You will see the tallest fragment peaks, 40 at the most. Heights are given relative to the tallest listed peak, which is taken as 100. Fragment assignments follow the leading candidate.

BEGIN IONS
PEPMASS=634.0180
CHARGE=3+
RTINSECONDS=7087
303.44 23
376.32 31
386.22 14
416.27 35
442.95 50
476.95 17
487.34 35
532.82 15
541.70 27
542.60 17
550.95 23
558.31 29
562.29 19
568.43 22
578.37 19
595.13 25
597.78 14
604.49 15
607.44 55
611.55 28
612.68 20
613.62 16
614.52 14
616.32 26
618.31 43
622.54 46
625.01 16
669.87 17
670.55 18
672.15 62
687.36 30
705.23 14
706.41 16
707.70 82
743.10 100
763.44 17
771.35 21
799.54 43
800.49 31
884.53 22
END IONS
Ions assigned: b5^2 (386.22), y3 or b2 (416.27), b6^2 (442.95), y4 (487.34), b8^2 (550.95), y5 (558.31), b9^2 (607.44), b10^2 (672.15), y6 (687.36), b11^2 (707.70), y13^2 or b12^2 (743.10), b5 (771.35), b13^2 (799.54), b6 (884.53)
Best match: [TMT6plex]-DANAK[Acetyl]LSELEAALQR
Conf.: 0.99
Modifications: a TMT 6/10/11-plex tag on the N-terminus and acetylation on K5
Molecular formula: C78[13C]4H139N22[15N]O28
Monoisotopic mass: 1899.0264 Da
Mass error: +3.0 ppm
Matched intensity: 51%
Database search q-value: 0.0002
Species: Homo sapiens
Measured neutral mass: 1899.032 Da
Order not shown by the fragments: D1-K5, S7-E8, A12-L13, Q14-R15

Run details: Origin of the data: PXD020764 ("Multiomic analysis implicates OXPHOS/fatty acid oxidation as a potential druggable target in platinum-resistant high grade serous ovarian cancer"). Source organism: Homo sapiens. Conditions of this sample: material: cells; health: high grade serous ovarian cancer; extract: acetyl-lysine peptide enrichment (acetylome); multiplexed conditions: cell line pairs (platinum-sensitive and resistant), carboplatin 8 h, 24 h or vehicle, plus bridge channel. The protein sample was treated with trypsin for digestion. For these measurements the instrument was Orbitrap Fusion and fragmentation was done by CID. The fragment scans are low resolution (about ±0.5 m/z).